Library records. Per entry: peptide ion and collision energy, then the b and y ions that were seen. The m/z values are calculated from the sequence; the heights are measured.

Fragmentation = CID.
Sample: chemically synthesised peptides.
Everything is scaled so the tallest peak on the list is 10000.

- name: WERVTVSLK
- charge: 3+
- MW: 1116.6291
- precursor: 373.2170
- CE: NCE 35
(466.282, 10000)[y8^2]  (446.297, 1704)[y4]
(401.761, 1136)[y7^2]  (347.229, 1023)[y3]
(147.113, 568)[y1]  (130.602, 341)[y2^2]
(336.677, 341)[b5^2]  (486.269, 341)[b8^2]
(547.345, 341)[y5]  (286.153, 227)[b4^2]
(316.129, 227)[b2]  (223.652, 114)[y4^2]
(236.619, 114)[b3^2]  (260.197, 114)[y2]
(274.176, 114)[y5^2]  (472.230, 114)[b3]
(672.346, 114)[b5]

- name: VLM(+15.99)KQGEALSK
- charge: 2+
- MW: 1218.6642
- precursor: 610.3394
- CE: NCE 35
(504.263, 10000)[y9^2]  (860.484, 4700)[y8]
(732.389, 4099)[y7]  (560.805, 3101)[y10^2]
(418.266, 2800)[y4]  (604.330, 2700)[y6]
(986.534, 2100)[b9]  (1007.519, 2000)[y9]
(802.413, 1600)[b7]  (234.145, 1300)[y2]
(360.195, 1200)[b3]  (1073.566, 1100)[b10]
(547.309, 800)[y5]  (213.160, 700)[b2]
(347.229, 700)[y3]  (488.290, 700)[b4]
(873.450, 700)[b8]  (430.745, 500)[y8^2]
(616.349, 500)[b5]  (493.771, 300)[b9^2]
(537.287, 300)[b10^2]  (673.370, 200)[b6]
(437.229, 100)[b8^2]

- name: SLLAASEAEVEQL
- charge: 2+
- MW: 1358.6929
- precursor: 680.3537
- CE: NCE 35
(904.426, 10000)[y8]  (971.504, 7958)[b10]
(456.282, 5910)[b5]  (872.436, 5455)[b9]
(817.394, 4772)[y7]  (672.356, 4317)[b7]
(1100.547, 4093)[b11]  (389.203, 2955)[y3]
(617.314, 2955)[y5]  (488.271, 2728)[y4]
(975.463, 2500)[y9]  (1046.500, 2500)[y10]
(543.314, 2272)[b6]  (743.393, 2046)[b8]
(314.207, 1819)[b3]  (260.160, 1591)[y2]
(1228.606, 1591)[b12]  (385.245, 1136)[b4]
(688.351, 1136)[y6]  (201.123, 227)[b2]

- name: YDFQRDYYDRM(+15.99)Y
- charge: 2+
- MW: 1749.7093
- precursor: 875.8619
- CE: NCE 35
(736.817, 10000)[y10^2]  (1266.506, 4092)[b9]
(485.218, 2273)[y3]  (825.353, 2273)[b6]
(794.330, 1818)[y11^2]  (926.371, 1364)[y6]
(711.807, 909)[b10^2]  (988.416, 909)[b7]

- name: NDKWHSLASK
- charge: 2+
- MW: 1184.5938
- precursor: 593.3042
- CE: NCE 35
(828.436, 10000)[y7]  (478.769, 8101)[y8^2]
(642.357, 6201)[y6]  (505.298, 3999)[y5]
(544.251, 3799)[b4]  (536.283, 3301)[y9^2]
(952.464, 2800)[b8]  (681.310, 2700)[b5]
(520.251, 1899)[b9^2]  (1039.496, 1899)[b9]
(305.182, 1600)[y3]  (881.426, 1600)[b7]
(956.531, 1100)[y8]  (234.145, 1000)[y2]
(358.172, 1000)[b3]  (341.159, 900)[b5^2]
(418.266, 800)[y4]  (476.735, 700)[b8^2]
(768.342, 700)[b6]  (414.722, 600)[y7^2]
(230.077, 500)[b2]  (321.682, 200)[y6^2]
(441.217, 200)[b7^2]

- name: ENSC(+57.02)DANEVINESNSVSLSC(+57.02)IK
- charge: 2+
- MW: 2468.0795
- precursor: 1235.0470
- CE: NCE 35
(1337.637, 10000)[y12]  (1450.721, 6001)[y13]
(707.376, 4399)[y6]  (1094.551, 3701)[y10]
(1170.526, 3301)[y21^2]  (1549.789, 3101)[y14]
(1132.458, 2100)[b10]  (507.260, 2000)[y4]
(893.476, 1700)[y8]  (1223.594, 1700)[y11]
(1007.519, 1500)[y9]  (1678.832, 1500)[y15]
(1019.373, 1400)[b9]  (1762.719, 1400)[b16]
(1113.504, 1100)[y20^2]  (1792.875, 1000)[y16]
(806.444, 900)[y7]  (1375.543, 900)[b12]
(1069.988, 800)[y19^2]  (620.344, 600)[y5]
(1576.618, 500)[b14]  (1663.650, 500)[b15]
(1863.912, 500)[y17]  (420.228, 400)[y3]
(606.182, 400)[b5]  (920.305, 400)[b8]
(791.262, 300)[b7]  (1849.750, 300)[b17]
(1962.835, 300)[b18]  (612.300, 200)[y11^2]
(677.220, 200)[b6]  (1462.575, 200)[b13]
(491.155, 100)[b4]  (989.973, 100)[y18^2]

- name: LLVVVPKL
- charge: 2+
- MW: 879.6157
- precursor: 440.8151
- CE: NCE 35
(654.455, 10000)[y6]  (227.175, 5498)[b2]
(555.386, 5000)[y5]  (326.244, 2500)[b3]
(456.318, 1899)[y4]  (327.731, 1700)[y6^2]
(357.250, 1500)[y3]  (425.312, 1300)[b4]
(524.381, 1000)[b5]  (375.268, 200)[b7^2]
(749.528, 200)[b7]  (767.539, 200)[y7]
(384.273, 100)[y7^2]

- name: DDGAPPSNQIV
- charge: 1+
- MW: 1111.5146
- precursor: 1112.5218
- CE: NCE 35
(754.409, 10000)[y7]  (995.443, 3401)[b10]
(882.468, 1400)[y9]  (825.446, 300)[y8]
(997.495, 200)[y10]  (640.257, 100)[b7]
(657.357, 100)[y6]

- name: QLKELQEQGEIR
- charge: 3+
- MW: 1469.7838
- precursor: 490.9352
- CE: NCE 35
(474.267, 10000)[y4]  (288.203, 6206)[y2]
(602.326, 4482)[y5]  (731.368, 4138)[y6]
(615.328, 3103)[y10^2]  (417.246, 1724)[y3]
(435.240, 1724)[b7^2]  (592.301, 1724)[b10^2]
(366.188, 1379)[y6^2]  (301.666, 1035)[y5^2]
(370.719, 1035)[b6^2]  (430.217, 1035)[y7^2]
(612.372, 1035)[b5]  (175.119, 690)[y1]
(242.150, 690)[b2]  (499.287, 345)[b4]
(740.430, 345)[b6]

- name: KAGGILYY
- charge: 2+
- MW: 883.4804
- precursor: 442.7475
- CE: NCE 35
(703.414, 10000)[b7]  (182.081, 4600)[y1]
(540.350, 4199)[b6]  (345.145, 3401)[y2]
(427.266, 1500)[b5]  (458.229, 900)[y3]
(352.211, 700)[b7^2]  (685.356, 100)[y6]

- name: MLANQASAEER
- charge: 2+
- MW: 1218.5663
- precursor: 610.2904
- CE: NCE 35
(662.310, 10000)[y6]  (975.449, 9600)[y9]
(591.273, 8301)[y5]  (904.412, 5601)[y8]
(558.270, 3401)[b5]  (790.369, 3301)[y7]
(504.241, 2900)[y4]  (488.228, 2300)[y9^2]
(245.132, 2200)[b2]  (433.204, 2100)[y3]
(544.770, 1899)[y10^2]  (304.162, 1700)[y2]
(316.169, 1500)[b3]  (629.308, 1400)[b6]
(430.212, 1200)[b4]  (916.419, 800)[b9]
(787.377, 600)[b8]  (716.340, 500)[b7]
(1088.533, 500)[y10]  (1045.462, 400)[b10]
(175.119, 300)[y1]  (452.710, 300)[y8^2]
(395.688, 100)[y7^2]

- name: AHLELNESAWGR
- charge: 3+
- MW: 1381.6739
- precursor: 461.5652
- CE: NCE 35
(418.220, 10000)[y3]  (447.719, 7866)[b8^2]
(404.203, 6182)[b7^2]  (576.289, 5283)[y5]
(489.257, 4944)[y4]  (483.238, 3708)[b9^2]
(232.140, 2472)[y2]  (678.357, 1349)[b6]
(209.103, 1236)[b2]  (245.132, 1236)[y4^2]
(288.648, 1236)[y5^2]  (451.230, 1124)[b4]
(807.400, 1124)[b7]  (339.682, 1011)[b6^2]
(353.169, 787)[y6^2]  (410.191, 787)[y7^2]
(564.314, 787)[b5]  (705.331, 674)[y6]
(175.119, 562)[y1]  (282.661, 337)[b5^2]
(322.187, 337)[b3]  (894.432, 337)[b8]
(466.733, 225)[y8^2]  (531.254, 225)[y9^2]
(604.788, 225)[b11^2]  (819.374, 225)[y7]
(965.469, 225)[b9]  (226.119, 112)[b4^2]

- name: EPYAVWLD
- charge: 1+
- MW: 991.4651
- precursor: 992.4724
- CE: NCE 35
(859.435, 10000)[b7]  (746.351, 7109)[b6]
(560.271, 3374)[b5]  (532.277, 964)[y4]
(433.208, 602)[y3]  (461.203, 361)[b4]
(766.377, 361)[y6]  (603.314, 241)[y5]
(863.430, 241)[y7]